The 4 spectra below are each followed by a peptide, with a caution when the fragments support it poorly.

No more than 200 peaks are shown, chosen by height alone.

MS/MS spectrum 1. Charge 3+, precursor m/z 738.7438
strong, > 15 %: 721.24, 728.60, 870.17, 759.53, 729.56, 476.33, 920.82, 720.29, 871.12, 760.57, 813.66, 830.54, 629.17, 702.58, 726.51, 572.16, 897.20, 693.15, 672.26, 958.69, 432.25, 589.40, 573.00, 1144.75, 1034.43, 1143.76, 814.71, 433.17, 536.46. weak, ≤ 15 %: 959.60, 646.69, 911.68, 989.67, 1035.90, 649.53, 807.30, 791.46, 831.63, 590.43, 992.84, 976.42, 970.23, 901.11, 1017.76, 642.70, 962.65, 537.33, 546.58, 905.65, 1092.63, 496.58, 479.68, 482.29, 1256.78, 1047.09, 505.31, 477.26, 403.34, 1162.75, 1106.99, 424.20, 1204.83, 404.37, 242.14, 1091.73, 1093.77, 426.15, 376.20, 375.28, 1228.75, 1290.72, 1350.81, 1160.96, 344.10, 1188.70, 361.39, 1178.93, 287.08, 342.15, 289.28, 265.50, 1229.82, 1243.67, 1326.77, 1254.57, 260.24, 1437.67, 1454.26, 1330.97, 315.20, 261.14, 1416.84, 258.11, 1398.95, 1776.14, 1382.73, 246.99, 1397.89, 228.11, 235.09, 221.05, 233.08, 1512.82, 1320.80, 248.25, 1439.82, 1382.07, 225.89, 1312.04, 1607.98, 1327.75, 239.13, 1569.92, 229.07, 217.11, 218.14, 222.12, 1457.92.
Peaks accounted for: y2-H2O 258.11, y3 375.28, y4 476.33, y4+i 477.26, y10(2+) or b5 536.46, y11(2+) or b10(2+) 572.16, y5 589.40, b11(2+) 629.17, b6 649.53, b12(2+) 693.15, y6 702.58, b13(2+) 728.60, y7 759.53, y7+i 760.57, b15(2+) 813.66, y8 830.54, y8+i 831.63, b16(2+) 870.17, b17-H2O(2+) 911.68, b17(2+) 920.82, y9 958.69, y9+i 959.60, b18(2+) 970.23, b19(2+) 1034.43, b10 1143.76, b11 1256.78, b14 1512.82
Proposed sequence: DLVHAIPYYAIQAGLLTVEK [0.99]
Monoisotopic mass: 2213.2096 Da; Precursor mass error: -0.0 ppm; Bond coverage: 11 of 19

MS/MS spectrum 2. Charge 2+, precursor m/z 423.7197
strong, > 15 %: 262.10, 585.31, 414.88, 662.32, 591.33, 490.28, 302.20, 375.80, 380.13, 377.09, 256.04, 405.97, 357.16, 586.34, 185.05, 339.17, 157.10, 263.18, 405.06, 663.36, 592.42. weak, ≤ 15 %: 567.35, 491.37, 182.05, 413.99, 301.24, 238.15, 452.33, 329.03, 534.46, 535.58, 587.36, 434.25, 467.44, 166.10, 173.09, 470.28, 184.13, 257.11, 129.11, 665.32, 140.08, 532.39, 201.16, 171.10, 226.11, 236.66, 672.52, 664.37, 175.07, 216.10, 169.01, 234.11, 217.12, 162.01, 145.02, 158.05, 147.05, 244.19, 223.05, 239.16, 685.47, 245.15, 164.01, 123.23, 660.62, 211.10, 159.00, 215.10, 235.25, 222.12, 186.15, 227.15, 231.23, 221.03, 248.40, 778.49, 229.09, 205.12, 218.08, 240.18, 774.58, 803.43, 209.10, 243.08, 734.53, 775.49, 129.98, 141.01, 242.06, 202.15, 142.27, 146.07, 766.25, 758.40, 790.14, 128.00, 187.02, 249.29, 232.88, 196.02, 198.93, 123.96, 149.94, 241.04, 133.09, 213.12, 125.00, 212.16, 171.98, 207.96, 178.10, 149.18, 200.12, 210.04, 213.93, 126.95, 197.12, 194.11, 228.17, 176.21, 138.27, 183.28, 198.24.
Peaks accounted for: y1-H2O 157.10, b2-H2O 169.01, y1 175.07, a3 216.10, b3-H2O 226.11, y2 262.10, y5(2+) 302.20, b4-H2O 339.17, b4 357.16, y3 377.09, precursor-H2O(2+) 414.88, b5-H2O 452.33, b5 470.28, y4 490.28, y4+i 491.37, b6-H2O 567.35, b6 585.31
Proposed sequence: ADGLLDSR [0.85] / something else [0.15]
Monoisotopic mass: 845.4243 Da; Precursor mass error: +0.7 ppm; Bond coverage: 5 of 7

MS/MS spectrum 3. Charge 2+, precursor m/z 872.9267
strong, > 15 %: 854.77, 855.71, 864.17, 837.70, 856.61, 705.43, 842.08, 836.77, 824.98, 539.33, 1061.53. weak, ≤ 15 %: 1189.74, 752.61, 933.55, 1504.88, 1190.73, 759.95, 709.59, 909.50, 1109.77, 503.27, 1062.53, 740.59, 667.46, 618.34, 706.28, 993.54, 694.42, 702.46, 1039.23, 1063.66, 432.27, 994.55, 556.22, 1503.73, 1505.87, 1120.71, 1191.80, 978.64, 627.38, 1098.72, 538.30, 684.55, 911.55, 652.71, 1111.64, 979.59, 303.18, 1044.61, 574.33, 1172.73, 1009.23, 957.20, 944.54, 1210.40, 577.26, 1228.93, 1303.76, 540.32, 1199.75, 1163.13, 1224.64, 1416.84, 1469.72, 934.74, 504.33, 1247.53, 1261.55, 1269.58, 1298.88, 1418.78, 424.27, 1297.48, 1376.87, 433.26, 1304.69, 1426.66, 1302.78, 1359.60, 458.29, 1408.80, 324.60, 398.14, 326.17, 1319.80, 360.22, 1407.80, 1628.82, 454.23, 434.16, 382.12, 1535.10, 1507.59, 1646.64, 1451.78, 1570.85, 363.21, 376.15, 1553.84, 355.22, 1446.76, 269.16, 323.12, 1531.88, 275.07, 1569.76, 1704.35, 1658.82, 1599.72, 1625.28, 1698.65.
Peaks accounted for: b6-H2O 538.30, b6-NH3 539.33, b6-NH3+i 540.32, b6 556.22, y7-NH3 574.33, b7-NH3 667.46, b7 684.55, y17(2+) 837.70, precursor-H2O(2+) 864.17, b9 911.55, y10 933.55, y10+i 934.74, y11-NH3 1044.61, y11 1061.53, y11+i 1062.53, y12 1189.74, y12+i 1190.73, b12-NH3 1224.64
Proposed sequence: AQDAAVQQVQDSAGSAAK [0.95]
Monoisotopic mass: 1743.8388 Da; Precursor mass error: +0.1 ppm; Bond coverage: 5 of 17

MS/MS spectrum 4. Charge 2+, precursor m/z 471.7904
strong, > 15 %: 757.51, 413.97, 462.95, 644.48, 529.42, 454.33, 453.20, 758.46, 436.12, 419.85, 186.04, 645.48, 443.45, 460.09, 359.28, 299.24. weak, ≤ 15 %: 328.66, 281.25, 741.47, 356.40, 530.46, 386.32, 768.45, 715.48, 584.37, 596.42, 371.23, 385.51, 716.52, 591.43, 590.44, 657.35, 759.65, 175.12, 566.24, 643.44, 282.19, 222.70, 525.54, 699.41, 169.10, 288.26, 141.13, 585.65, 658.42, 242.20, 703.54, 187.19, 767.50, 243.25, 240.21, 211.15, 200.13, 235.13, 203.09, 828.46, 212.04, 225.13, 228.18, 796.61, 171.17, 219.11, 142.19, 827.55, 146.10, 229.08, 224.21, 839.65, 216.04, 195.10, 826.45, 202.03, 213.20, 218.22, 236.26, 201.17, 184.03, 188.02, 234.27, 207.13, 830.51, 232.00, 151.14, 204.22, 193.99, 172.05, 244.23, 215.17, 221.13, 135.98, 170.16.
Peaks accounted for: b2-NH3 169.10, y1 175.12, b2 186.04, y2 288.26, precursor-H2O(2+) 462.95, y4 529.42, y4+i 530.46, y6 757.51, y6+i 758.46, b7 768.45
Proposed sequence: NAVELKLR [0.60] / RAADVAVLK [0.15] / something else [0.25]

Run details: Proteins were subjected to digestion with trypsin. The experiment used LTQ Orbitrap Velos as its mass spectrometer. Fragment tolerance: 0.5 m/z.